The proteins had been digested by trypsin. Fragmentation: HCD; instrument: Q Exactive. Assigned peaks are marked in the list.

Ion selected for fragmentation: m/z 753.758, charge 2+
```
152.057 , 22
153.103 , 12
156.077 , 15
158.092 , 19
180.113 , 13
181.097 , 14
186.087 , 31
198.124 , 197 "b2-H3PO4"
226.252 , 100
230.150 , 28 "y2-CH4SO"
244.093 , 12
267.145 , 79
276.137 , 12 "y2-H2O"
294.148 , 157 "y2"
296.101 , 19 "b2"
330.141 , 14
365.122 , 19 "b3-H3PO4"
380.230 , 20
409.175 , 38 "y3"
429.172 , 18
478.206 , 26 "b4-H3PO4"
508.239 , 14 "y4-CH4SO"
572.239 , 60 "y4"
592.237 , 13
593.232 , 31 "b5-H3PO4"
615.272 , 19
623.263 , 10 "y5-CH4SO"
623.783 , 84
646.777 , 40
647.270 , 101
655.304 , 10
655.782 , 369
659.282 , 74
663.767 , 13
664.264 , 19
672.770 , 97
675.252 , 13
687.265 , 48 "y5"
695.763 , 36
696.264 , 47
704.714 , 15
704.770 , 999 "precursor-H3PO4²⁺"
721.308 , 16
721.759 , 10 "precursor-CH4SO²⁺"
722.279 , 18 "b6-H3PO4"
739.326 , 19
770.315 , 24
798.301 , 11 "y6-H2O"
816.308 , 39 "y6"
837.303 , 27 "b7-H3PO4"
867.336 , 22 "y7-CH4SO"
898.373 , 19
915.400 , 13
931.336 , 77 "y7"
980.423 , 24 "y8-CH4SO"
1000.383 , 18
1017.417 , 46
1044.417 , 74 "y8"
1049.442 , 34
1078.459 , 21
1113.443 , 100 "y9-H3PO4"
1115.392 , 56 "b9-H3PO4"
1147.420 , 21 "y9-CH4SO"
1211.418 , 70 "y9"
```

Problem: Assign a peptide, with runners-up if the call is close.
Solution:
  S[Phospho]KS[Phospho]LDEDYDM[Oxidation]K: 99%

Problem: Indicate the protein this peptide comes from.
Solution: (thale cress) hypothetical protein (AT9943_LOCUS11890, A0A7G2ESJ9), residues 1146 to 1156 (shared; other genes: 5).